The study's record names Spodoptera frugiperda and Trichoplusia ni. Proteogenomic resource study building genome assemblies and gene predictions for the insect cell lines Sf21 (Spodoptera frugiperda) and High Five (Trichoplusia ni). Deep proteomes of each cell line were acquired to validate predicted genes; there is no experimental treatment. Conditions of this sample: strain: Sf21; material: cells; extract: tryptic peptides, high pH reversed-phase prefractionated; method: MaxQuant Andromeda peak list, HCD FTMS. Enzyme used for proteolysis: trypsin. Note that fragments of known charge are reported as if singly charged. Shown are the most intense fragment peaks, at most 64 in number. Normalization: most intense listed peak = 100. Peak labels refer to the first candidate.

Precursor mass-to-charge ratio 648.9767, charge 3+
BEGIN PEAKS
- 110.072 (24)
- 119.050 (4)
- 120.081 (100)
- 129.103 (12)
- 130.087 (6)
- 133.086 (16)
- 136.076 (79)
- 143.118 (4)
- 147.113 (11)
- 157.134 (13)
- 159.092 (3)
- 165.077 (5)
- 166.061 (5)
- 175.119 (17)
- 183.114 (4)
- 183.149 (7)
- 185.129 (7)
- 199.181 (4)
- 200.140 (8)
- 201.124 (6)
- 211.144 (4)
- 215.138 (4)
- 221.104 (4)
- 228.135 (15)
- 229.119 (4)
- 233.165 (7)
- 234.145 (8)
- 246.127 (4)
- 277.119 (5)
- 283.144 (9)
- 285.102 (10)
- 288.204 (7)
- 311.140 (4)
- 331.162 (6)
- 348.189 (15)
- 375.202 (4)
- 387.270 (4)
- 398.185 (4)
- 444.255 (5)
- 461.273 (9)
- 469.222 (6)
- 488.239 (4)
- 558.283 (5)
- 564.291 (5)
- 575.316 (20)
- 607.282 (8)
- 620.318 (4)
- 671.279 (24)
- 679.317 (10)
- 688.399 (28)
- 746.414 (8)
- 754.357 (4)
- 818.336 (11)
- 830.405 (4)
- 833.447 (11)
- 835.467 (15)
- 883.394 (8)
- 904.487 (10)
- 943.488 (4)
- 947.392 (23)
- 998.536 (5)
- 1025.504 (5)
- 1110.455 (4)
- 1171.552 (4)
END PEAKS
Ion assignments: 120.081 [F immonium], 136.076 [Y immonium], 688.399 [y6], 671.279 [b6], 110.072 [H immonium], 947.392 [b8], 575.316 [y5], 835.467 [y7], 348.189 [y3], 228.135 [internal-LN], 157.134 [internal-IA-CO], 129.103 [y1-H2O], 147.113 [y1], 285.102 [b2], 461.273 [y4], 283.144 [internal-YF-CO], 883.394 [b8-CH4SO], 234.145 [y2], 200.140 [internal-LN-CO], 607.282 [b6-CH4SO], 185.129 [internal-IA], 469.222 [b4], 130.087 [y1-NH3], 331.162 [y3-NH3], 564.291 [y9^2+], 998.536 [y8], 277.119 [internal-FE], 558.283 [y5-NH3], 398.185 [b3], 754.357 [b7-CH4SO], 1110.455 [b9], 375.202 [internal-FLN], 311.140 [internal-YF], 221.104 [b2-CH4SO]
Likeliest peptide: HM[Oxidation]IASDFEYFLNLNSK
Certainty: 0.99
Other possibilities: none in contention
Molecular formula: C88H129N21O27S
Calculated mass: 1943.9087 Da
Precursor mass error: -0.2 ppm
Bond coverage: 13 of 15
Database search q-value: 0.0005
Measured neutral mass: 1943.908 Da